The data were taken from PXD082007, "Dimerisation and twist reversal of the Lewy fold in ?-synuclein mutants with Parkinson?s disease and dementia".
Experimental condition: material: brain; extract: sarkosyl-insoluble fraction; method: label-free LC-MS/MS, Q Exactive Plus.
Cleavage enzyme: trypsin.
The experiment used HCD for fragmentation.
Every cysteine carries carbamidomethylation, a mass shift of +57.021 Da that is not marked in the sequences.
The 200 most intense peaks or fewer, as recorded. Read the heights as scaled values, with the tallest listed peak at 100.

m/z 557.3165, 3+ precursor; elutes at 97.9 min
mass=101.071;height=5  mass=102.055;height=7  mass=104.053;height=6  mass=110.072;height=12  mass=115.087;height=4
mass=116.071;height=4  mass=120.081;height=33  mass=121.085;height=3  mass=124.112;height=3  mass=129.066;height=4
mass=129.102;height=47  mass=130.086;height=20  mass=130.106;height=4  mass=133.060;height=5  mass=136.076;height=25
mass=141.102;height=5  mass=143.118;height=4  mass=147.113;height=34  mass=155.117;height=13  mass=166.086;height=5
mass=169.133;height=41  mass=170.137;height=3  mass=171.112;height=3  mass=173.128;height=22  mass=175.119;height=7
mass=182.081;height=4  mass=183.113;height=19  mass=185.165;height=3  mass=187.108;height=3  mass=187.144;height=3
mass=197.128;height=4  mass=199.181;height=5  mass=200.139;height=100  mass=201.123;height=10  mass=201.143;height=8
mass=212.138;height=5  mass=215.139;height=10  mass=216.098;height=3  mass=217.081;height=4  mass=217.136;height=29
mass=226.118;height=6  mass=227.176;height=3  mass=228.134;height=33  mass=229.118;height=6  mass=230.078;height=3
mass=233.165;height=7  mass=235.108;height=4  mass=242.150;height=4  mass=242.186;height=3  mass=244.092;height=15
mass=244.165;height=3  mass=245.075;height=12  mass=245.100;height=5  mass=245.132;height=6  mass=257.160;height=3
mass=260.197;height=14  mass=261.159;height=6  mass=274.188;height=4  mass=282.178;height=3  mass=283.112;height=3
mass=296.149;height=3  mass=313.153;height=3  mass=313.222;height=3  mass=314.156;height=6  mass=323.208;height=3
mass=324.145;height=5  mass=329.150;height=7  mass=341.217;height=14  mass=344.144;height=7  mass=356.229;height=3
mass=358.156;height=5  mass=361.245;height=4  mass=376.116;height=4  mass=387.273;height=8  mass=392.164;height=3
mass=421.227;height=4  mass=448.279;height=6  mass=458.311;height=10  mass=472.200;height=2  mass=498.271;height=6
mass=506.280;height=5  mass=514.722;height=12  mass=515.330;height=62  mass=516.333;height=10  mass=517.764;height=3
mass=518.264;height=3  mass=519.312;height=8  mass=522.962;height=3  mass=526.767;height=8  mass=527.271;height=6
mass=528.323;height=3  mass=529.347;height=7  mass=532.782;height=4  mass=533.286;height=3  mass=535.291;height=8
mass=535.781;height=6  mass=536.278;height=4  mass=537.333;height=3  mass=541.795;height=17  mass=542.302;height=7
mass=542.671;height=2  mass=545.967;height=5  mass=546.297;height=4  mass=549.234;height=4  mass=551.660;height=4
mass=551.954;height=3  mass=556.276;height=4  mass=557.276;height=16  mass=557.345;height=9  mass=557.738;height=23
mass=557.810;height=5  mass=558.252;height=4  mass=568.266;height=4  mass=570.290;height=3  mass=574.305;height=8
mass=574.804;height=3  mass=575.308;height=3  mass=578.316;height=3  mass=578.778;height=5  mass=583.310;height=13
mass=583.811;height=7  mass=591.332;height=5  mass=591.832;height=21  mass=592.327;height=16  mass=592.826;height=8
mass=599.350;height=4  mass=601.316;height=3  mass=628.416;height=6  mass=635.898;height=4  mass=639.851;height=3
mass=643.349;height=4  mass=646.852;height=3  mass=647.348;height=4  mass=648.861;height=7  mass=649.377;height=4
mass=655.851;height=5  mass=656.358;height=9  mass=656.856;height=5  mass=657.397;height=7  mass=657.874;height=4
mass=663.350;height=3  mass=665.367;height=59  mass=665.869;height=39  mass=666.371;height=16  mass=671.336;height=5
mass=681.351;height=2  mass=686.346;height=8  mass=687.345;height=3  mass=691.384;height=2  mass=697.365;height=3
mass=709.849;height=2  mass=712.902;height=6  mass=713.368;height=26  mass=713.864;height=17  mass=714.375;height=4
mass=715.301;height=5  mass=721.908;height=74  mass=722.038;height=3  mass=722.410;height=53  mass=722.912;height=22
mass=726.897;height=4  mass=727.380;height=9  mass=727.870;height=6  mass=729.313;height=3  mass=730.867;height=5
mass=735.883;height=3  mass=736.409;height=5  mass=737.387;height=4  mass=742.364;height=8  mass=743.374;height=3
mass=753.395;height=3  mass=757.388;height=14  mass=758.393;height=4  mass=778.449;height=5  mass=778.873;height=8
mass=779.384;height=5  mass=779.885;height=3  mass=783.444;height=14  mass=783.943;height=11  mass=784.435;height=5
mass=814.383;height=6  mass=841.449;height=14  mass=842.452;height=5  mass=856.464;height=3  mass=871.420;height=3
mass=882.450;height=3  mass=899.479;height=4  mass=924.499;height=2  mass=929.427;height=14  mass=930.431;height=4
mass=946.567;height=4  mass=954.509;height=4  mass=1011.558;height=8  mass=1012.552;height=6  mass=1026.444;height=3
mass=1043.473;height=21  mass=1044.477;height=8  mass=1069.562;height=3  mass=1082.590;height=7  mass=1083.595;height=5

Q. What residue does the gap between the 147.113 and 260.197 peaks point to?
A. Difference 113.084, in line with leucine or isoleucine (L/I) (residue mass 113.084).

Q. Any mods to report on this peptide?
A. No reportable modification.

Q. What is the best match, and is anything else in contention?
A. NLLFLQREHASTLK, probability 99%

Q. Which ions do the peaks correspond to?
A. 147.11 y(1), 260.20 y(2), 361.25 y(3), 448.28 y(4), 519.31 y(5), 535.29 y(9)^2, 591.83 y(10)^2, 665.37 y(11)^2, 721.91 y(12)^2, 778.45 y(13)^2, 228.13 b(2), 341.22 b(3), 129.10 y(1)-H2O, 130.09 y(1)-NH3, 242.19 y(2)-H2O, 656.36 y(11)-H2O^2, 712.90 y(12)-H2O^2, 323.21 b(3)-H2O, 697.37 b(12)-NH3^2, 200.14 a(2), 313.22 a(3), 101.07 Imm-Q, 102.06 Imm-E, 110.07 Imm-H, 120.08 Imm-F, 121.09 Imm-F+i, 130.11 y(1)-H2O+i, 201.14 a(2)+i, 656.86 y(11)-H2O^2+i, 665.87 y(11)^2+i, 666.37 y(11)^2+2i, 722.41 y(12)^2+i, 722.91 y(12)^2+2i

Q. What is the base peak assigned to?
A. Assignment for m/z 200.139: a(2), i.e. the first 2 residues (NL), charge 1+, minus CO.

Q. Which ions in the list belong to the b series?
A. b2 and b3.